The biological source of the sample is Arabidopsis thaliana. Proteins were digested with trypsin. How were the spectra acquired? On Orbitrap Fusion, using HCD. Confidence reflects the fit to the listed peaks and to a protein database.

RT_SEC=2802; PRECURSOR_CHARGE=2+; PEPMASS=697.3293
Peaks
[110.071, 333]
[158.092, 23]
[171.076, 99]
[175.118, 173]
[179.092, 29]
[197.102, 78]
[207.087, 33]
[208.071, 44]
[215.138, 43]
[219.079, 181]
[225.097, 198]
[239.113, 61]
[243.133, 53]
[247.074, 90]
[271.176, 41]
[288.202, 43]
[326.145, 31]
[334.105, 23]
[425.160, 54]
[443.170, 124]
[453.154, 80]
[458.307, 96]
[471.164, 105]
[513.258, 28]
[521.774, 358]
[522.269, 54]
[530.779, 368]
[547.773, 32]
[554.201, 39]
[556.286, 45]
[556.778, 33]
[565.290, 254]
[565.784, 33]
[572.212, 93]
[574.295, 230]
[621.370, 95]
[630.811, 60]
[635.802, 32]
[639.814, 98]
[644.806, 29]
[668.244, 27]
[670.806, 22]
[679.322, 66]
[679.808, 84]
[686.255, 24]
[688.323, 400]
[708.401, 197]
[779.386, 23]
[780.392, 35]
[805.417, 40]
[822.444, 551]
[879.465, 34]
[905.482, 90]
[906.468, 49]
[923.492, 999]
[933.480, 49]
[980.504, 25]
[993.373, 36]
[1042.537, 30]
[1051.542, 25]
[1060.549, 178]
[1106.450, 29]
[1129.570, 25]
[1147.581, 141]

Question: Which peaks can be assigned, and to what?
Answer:
175.12 → y1
288.20 → y2
458.31 → y4
621.37 → y5
708.40 → y6
822.44 → y7
923.49 → y8
1060.55 → y9
530.78 → y9++
1147.58 → y10
574.30 → y10++
639.81 → y11++
247.07 → b2
334.11 → b3
471.16 → b4
572.21 → b5
686.26 → b6
993.37 → b9
1106.45 → b10
158.09 → y1-NH3
271.18 → y2-NH3
805.42 → y7-NH3
905.48 → y8-H2O
906.47 → y8-NH3
1042.54 → y9-H2O
521.77 → y9-H2O++
522.27 → y9-NH3++
1129.57 → y10-H2O
565.29 → y10-H2O++
565.78 → y10-NH3++
630.81 → y11-H2O++
453.15 → b4-H2O
554.20 → b5-H2O
668.24 → b6-H2O
219.08 → a2
443.17 → a4
688.32 → precursor-H2O++
197.10 → internal-SH-CO
207.09 → internal-SH-H2O
225.10 → internal-SH
239.11 → internal-HT
326.15 → internal-SHT
110.07 → imm H

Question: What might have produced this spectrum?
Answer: DMSHTNSYGLIR
Est. probability: 99%
Other candidates: none in contention

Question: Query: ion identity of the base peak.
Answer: m/z 923.492: y8, the last 8 residues (TNSYGLIR), charge 1+.